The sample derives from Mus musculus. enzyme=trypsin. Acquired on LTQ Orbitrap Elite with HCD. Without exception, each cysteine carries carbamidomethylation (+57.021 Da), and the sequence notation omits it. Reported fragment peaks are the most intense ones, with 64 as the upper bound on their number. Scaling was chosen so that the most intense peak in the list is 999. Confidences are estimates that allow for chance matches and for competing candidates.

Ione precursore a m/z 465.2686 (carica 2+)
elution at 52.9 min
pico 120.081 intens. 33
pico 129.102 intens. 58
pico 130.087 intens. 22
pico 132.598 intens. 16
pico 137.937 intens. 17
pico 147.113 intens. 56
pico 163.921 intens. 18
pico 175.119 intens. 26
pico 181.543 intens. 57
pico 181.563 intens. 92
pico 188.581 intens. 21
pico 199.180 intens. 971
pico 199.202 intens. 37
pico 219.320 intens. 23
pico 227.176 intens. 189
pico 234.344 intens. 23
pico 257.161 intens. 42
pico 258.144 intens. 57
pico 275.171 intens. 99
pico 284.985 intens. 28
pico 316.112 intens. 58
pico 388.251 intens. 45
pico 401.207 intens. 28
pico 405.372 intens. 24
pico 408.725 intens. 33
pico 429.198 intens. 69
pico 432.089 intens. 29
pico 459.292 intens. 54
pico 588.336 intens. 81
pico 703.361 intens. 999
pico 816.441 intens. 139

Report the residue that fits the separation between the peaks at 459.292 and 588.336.
The gap comes to 129.044. The residue that fits is glutamate (E), residue mass 129.043.

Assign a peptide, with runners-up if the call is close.
LIDEAIQK, probability 0.99

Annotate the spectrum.
- y1-H2O, 129.102
- y1-NH3, 130.087
- y1, 147.113
- a2, 199.180
- b2, 227.176
- y2-H2O, 257.161
- y2-NH3, 258.144
- y2, 275.171
- int. DEA, 316.112
- y3, 388.251
- y7++, 408.725
- int. IDEA, 429.198
- y4, 459.292
- y5, 588.336
- y6, 703.361
- y7, 816.441